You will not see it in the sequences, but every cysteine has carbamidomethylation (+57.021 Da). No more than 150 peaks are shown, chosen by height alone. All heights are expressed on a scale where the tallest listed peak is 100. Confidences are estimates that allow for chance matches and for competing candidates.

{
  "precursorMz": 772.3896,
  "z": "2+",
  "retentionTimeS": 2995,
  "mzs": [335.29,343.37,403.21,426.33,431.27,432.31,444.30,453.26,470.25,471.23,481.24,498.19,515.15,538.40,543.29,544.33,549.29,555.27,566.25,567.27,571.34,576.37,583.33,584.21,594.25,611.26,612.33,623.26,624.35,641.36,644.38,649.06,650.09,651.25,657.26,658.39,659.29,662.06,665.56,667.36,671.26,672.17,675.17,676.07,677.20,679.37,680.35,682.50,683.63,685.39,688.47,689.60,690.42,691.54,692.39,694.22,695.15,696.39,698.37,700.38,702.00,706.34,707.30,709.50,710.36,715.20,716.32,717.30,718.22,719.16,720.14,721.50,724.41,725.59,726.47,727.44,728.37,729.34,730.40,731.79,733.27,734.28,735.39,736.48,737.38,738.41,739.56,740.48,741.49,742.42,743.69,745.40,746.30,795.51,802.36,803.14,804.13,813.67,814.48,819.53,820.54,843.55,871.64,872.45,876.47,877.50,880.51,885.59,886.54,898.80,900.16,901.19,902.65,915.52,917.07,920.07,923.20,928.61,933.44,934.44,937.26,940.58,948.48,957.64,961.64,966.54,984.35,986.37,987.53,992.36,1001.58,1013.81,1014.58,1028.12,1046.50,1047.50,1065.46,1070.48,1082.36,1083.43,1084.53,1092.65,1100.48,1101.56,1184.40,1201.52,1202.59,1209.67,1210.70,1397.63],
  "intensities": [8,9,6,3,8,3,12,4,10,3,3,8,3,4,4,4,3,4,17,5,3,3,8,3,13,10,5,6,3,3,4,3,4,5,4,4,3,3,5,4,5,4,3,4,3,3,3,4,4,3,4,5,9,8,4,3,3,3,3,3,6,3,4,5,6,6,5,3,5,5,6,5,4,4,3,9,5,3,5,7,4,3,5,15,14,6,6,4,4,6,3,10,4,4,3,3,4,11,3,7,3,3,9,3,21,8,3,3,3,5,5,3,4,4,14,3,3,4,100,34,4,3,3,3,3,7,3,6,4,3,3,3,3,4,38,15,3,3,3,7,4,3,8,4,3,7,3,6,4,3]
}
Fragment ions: [(343.37, "y3"), (444.30, "y4"), (543.29, "y5"), (690.42, "y6"), (819.53, "y7"), (876.47, "y8"), (933.44, "y9"), (1046.50, "y10"), (1209.67, "y11"), (335.29, "b3"), (498.19, "b4"), (611.26, "b5"), (1100.48, "b10"), (1201.52, "b11"), (1397.63, "b13"), (915.52, "y9-H2O"), (481.24, "b4-NH3"), (594.25, "b5-NH3"), (651.25, "b6-NH3"), (707.30, "b7-H2O"), (984.35, "b9-NH3"), (1083.43, "b10-NH3"), (470.25, "a4"), (612.33, "b5 isotope"), (820.54, "y7 isotope"), (877.50, "y8 isotope"), (934.44, "y9 isotope"), (1047.50, "y10 isotope"), (1084.53, "b10-NH3 isotope"), (1101.56, "b10 isotope"), (1202.59, "b11 isotope"), (1210.70, "y11 isotope")]
Assignment: YGNYIGGEFVTPVK
Confidence: 99%
Competing matches: none close
Modified residues: none; Molecular formula: C73H106N16O21; Calculated mass: 1542.7718 Da; Error: -4.7 ppm; Precursor neutral mass: 1542.765 Da

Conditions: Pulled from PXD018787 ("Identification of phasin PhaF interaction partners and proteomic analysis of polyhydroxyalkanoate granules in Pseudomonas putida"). The sample is from Pseudomonas putida KT2440. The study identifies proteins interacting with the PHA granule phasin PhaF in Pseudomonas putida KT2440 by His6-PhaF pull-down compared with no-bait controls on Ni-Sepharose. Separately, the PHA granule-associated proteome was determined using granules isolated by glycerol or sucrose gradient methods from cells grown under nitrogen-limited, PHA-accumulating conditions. Conditions of this sample: strain: KT2440; material: PHA granules; medium: M63 nitrogen-limited minimal medium with 15 mM sodium octanoate; time: 24 hours; extract: sucrose gradient granule isolation. Digested with trypsin. Instrument = LTQ Orbitrap Velos; fragmentation = CID. Fragment tolerance: 0.5 m/z.